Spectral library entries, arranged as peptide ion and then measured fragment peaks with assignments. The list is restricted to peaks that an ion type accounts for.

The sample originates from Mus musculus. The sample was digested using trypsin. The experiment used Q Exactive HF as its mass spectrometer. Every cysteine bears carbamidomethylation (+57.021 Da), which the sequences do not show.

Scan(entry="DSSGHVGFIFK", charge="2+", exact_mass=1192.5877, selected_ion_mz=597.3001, peak_list={
    84.081: (0.409, "Imm-K-NH3"),
    86.097: (1.000, "Imm-L/I"),
    110.072: (0.182, "Imm-H"),
    120.081: (0.674, "Imm-F"),
    129.102: (0.441, "y1-H2O"),
    130.086: (0.313, "y1-NH3"),
    147.113: (0.581, "y1"),
    175.071: (0.077, "a2"),
    276.171: (0.083, "y2-H2O"),
    294.180: (0.565, "y2"),
    424.243: (0.136, "y7^2"),
    484.179: (0.120, "b5"),
    583.243: (0.129, "b6"),
    611.355: (0.283, "y5"),
    640.263: (0.073, "b7"),
    710.423: (0.221, "y6"),
    787.334: (0.389, "b8"),
    900.417: (0.235, "b9"),
    904.501: (0.094, "y8")
})
Match confidence: firm

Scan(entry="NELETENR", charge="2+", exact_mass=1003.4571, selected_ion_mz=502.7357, peak_list={
    74.061: (0.185, "Imm-T"),
    84.045: (0.340, "Imm-E-H2O"),
    86.097: (1.000, "Imm-L/I"),
    87.056: (0.268, "a1"),
    102.056: (0.508, "Imm-E"),
    112.087: (0.124, "Imm-R-NH3"),
    158.093: (0.122, "y1-NH3"),
    175.119: (0.391, "y1"),
    216.098: (0.493, "a2"),
    226.082: (0.266, "b2-H2O"),
    244.093: (0.504, "b2"),
    272.135: (0.066, "y2-NH3"),
    289.161: (0.265, "y2"),
    357.178: (0.072, "b3"),
    519.250: (0.430, "y4"),
    630.286: (0.240, "y5-H2O"),
    648.296: (0.678, "y5"),
    761.376: (0.691, "y6")
})
Match confidence: firm

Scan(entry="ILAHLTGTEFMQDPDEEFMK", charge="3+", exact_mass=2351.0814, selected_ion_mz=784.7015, peak_list={
    185.092: (0.103, "internal DP-CO"),
    199.181: (0.074, "a2"),
    213.087: (0.103, "internal DP"),
    215.140: (0.076, "internal LT"),
    244.093: (0.141, "internal QD"),
    260.106: (0.069, "internal MQ"),
    278.153: (0.088, "y2"),
    322.186: (0.065, "internal LAH"),
    342.130: (0.108, "internal PDE"),
    352.198: (0.086, "internal HLT"),
    375.135: (0.097, "internal MQD"),
    407.276: (0.084, "a4"),
    425.221: (0.171, "y3"),
    435.272: (0.154, "b4"),
    448.197: (0.188, "y7^2"),
    471.173: (0.171, "internal PDEE"),
    520.360: (0.064, "a5"),
    548.358: (0.202, "b5"),
    554.262: (0.100, "y4"),
    618.240: (0.149, "internal PDEEF"),
    649.405: (0.119, "b6"),
    683.308: (0.151, "y5"),
    789.463: (0.126, "b8-H2O"),
    807.478: (0.104, "b8"),
    895.388: (1.000, "y7"),
    918.507: (0.216, "b9-H2O"),
    936.517: (0.568, "b9"),
    1010.416: (0.330, "y8"),
    1065.577: (0.080, "b10-H2O"),
    1083.585: (0.458, "b10"),
    1120.462: (0.058, "y9-H2O"),
    1121.449: (0.234, "y9-NH3"),
    1138.469: (0.143, "y9"),
    1214.623: (0.083, "b11"),
    1269.521: (0.082, "y10")
})
Match confidence: firm